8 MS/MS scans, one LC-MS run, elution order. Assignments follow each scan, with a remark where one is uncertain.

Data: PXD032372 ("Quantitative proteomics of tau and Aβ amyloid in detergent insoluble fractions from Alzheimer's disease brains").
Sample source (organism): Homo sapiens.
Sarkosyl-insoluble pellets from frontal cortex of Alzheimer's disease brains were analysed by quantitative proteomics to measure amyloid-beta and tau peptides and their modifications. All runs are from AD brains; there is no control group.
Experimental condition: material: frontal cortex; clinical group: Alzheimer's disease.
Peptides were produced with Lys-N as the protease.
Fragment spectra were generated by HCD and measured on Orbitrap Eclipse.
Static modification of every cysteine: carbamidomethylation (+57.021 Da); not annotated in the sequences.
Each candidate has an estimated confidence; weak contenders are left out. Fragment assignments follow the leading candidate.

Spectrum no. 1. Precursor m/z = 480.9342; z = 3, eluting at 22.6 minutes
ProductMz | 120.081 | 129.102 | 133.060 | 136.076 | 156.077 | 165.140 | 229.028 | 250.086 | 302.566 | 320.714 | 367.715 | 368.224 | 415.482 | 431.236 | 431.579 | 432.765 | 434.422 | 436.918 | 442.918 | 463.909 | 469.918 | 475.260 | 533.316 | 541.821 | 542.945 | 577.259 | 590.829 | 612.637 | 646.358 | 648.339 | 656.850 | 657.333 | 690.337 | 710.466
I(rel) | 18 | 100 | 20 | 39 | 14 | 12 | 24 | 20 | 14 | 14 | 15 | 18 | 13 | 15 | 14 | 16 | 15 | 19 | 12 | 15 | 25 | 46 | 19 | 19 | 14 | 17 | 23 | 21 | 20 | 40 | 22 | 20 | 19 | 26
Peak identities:
- y1, 133.060
- y5, 577.259
- y6, 690.337
- y11²⁺, 656.850
- b9²⁺, 533.316
- y11-NH3²⁺, 648.339
- b2-H2O²⁺, 120.081
- b6-NH3²⁺, 367.715
- b11-NH3²⁺, 646.358
- parent-NH3³⁺, 475.260
What it could be:
#1 KQRLPQLNSKDN: 0.90
Molecular formula: C60H105N21O20; Precursor error: -2.6 ppm; Intensity explained: 31%; Bond coverage: 5 of 11; From protein: Phytanoyl-CoA hydroxylase-interacting protein-like (PHYHIPL, Q96FC7)

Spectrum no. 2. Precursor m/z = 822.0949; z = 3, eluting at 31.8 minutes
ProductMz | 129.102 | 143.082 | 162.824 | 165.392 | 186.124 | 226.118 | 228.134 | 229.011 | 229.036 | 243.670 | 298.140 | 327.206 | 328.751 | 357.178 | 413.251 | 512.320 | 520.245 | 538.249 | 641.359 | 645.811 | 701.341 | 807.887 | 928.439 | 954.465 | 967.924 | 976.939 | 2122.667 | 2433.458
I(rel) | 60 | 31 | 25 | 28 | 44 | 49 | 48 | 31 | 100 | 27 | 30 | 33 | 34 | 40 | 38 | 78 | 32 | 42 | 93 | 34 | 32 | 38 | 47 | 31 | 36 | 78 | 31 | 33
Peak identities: none made
What it could be: unassigned

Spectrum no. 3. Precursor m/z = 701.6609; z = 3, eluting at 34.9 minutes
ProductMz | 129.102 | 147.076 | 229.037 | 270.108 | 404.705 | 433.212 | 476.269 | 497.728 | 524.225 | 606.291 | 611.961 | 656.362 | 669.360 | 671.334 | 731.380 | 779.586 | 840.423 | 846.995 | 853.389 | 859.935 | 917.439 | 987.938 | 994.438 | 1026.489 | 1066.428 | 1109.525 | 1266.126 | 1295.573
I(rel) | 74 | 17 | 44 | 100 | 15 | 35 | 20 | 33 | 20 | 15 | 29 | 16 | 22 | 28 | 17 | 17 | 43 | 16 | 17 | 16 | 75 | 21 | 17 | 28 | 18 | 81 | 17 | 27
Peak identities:
- y9, 1109.525
- y16²⁺, 987.938
- b2²⁺, 129.102
- b8, 994.438
- b8²⁺, 497.728
What it could be:
#1 KKCLEM(+15.99)GMKM(+15.99)ESVQSER: 0.20
#2 KKCLEMGM(+15.99)KM(+15.99)ESVQSER: 0.15
#3 KDAGLWHGM(+15.99)FANVMNKMH: 0.10

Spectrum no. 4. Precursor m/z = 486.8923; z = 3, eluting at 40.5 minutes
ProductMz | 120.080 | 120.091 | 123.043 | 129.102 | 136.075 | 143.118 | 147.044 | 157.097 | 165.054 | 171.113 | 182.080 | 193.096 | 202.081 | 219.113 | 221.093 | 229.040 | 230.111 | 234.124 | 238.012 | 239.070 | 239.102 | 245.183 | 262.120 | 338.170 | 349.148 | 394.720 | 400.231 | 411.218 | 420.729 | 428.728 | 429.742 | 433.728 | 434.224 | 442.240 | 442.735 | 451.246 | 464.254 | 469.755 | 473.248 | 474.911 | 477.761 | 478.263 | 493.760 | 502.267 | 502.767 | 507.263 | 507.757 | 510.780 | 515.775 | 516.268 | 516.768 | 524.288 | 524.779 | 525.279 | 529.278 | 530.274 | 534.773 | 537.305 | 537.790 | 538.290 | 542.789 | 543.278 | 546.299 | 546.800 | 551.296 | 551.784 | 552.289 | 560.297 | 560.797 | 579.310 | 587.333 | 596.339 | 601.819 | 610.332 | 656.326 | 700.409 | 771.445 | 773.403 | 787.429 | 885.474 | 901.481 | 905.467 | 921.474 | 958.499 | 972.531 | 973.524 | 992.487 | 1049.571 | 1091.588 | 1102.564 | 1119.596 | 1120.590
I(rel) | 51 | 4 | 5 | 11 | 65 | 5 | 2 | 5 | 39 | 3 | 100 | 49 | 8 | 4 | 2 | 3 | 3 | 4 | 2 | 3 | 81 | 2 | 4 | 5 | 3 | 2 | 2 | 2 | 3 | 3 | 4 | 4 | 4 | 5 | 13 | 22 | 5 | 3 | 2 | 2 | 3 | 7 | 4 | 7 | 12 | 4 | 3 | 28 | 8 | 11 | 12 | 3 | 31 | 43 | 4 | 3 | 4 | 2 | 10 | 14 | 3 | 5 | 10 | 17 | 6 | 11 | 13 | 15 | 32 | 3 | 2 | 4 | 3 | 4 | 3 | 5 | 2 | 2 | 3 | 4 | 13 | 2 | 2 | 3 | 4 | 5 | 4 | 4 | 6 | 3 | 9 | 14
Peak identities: none made
What it could be: none found

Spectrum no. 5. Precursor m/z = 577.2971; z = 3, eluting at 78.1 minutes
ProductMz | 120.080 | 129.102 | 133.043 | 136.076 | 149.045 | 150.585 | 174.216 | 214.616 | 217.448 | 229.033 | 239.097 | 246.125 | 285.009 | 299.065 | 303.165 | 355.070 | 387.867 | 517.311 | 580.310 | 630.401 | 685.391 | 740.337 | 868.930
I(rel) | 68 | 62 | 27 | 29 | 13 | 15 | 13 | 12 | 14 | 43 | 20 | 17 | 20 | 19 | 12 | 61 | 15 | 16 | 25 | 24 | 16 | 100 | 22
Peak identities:
- y4, 580.310
- y5, 740.337
- b4, 517.311
- b5, 630.401
- b2-H2O²⁺, 120.080
- C(cam) immonium, 133.043
- Y immonium, 136.076
What it could be:
#1 KQFLICSICLERY: 0.90
Molecular formula: C77H124N20O21S2; Precursor error: +0.2 ppm; Intensity explained: 43%; Bond coverage: 4 of 12; From protein: Tripartite motif-containing protein 2 (TRIM2, Q9C040)

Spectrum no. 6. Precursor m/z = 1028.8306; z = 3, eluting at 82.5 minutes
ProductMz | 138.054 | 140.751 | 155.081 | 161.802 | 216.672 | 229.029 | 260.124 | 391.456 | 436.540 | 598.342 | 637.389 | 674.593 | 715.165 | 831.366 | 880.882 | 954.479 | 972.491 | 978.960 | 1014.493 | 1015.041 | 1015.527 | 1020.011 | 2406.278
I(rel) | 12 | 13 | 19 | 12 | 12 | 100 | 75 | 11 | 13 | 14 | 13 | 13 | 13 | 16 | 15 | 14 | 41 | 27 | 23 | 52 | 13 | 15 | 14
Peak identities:
- y3, 260.124
- b16²⁺, 831.366
- b17²⁺, 880.882
- b19²⁺, 978.960
- b20²⁺, 1014.493
What it could be:
#1 KLDEDSGKADSDVADDVPVAQETVQVIPGS: 0.60

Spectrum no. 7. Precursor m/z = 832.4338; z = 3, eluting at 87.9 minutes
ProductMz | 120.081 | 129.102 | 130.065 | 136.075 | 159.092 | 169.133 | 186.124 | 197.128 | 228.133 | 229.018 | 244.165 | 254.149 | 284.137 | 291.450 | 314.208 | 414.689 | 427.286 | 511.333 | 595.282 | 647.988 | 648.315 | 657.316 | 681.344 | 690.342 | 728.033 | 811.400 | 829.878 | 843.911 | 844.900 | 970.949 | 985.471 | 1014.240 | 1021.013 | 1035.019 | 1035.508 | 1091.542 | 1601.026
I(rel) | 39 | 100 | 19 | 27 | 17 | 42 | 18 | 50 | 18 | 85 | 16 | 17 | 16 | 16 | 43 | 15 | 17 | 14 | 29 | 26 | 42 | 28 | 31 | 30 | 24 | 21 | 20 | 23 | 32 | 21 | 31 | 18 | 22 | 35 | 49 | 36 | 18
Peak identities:
- y3, 314.208
- y4, 427.286
- y18²⁺, 1021.013
- b15²⁺, 843.911
- b17²⁺, 985.471
- b18²⁺, 1035.019
- b19²⁺, 1091.542
- int(VGA), 228.133
- Y immonium, 136.075
- W immonium, 159.092
What it could be:
#1 KVNLGVGAYRTDDCHPWVLPVV: 0.60

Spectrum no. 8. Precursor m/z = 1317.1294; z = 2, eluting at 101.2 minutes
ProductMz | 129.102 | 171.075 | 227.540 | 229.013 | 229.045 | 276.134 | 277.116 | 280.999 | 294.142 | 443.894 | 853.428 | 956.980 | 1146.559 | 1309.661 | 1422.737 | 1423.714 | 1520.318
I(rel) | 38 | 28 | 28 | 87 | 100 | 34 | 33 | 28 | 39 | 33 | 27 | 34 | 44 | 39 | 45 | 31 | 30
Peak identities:
- y2, 294.142
- b11, 1146.559
- b12, 1309.661
- b13, 1422.737
- y2-H2O, 276.134
- y2-NH3, 277.116
- b9-H2O, 853.428
What it could be:
#1 KLPSTGEGTQFYLFENVDNAQQF: 0.60